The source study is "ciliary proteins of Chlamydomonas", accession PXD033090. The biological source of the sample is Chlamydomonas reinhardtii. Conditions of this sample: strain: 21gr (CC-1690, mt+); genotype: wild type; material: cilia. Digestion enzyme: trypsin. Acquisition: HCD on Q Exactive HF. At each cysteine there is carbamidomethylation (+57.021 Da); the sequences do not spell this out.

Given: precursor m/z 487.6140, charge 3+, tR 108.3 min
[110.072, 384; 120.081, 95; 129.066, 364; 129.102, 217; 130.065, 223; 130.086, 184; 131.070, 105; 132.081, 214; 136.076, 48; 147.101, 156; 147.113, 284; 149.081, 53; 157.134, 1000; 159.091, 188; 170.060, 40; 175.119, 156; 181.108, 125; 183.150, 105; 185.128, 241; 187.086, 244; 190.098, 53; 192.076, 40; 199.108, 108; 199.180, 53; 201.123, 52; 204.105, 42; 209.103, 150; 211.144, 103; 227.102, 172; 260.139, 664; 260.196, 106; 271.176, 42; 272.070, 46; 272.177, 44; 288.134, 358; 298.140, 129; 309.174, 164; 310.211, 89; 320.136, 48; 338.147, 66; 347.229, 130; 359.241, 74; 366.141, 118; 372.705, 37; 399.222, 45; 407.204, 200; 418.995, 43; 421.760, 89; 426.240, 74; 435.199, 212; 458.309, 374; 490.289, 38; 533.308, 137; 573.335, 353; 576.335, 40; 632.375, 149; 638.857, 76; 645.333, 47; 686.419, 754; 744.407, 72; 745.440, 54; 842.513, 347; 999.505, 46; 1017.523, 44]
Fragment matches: {"a2+": 157.134, "Imm-H": 110.072, "y7+": 842.513, "y1+": 147.113, "b2+": 185.128, "y1-H2O+": 129.102, "int PEAH": 435.199, "Imm-W": 159.091, "y1-NH3+": 130.086, "y5+": 632.375, "y4+": 533.308, "y3+": 347.229, "int PEA": 298.140, "y2+": 260.196, "y7++": 421.760, "int PLV": 310.211, "y11++": 638.857, "y11+++": 426.240, "int EAH": 338.147, "int EAH-H2O": 320.136, "int PEAHPL": 645.333, "y8++": 490.289}
Peptide call: ALPEAHPLVWSLK
Confidence in the match: 99%
Modified residues: none; Chemical formula: C70H109N17O17; Precursor error: +1.0 ppm; Observed mass: 1459.820 Da; Order taken from the database: A1-L2, P3-A5, P7-L8